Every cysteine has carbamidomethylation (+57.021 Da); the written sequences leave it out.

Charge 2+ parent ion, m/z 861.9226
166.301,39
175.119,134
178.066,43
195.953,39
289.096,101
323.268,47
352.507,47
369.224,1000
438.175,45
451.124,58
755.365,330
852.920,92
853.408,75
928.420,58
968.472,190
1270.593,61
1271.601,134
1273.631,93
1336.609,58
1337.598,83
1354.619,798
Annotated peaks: y1 (175.119); y3 (369.224); y10 (968.472); b6 (755.365); b13 (1354.619); b13-H2O (1336.609); b13-NH3 (1337.598); prec-H2O^2 (852.920); prec-NH3^2 (853.408)
Rank 1: RPKEEDPATGTGDPPR
How sure: low
Other possibilities: -
Precursor neutral mass: 1721.831 Da

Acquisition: The sample comes from Homo sapiens. Conditions of this sample: material: retinal pigment epithelium, organelle-enriched fraction; clinical group: no AMD (Minnesota Grading System stage 1). Enzymatic digestion was performed using trypsin. Tandem mass spectra were obtained on Orbitrap Fusion Lumos.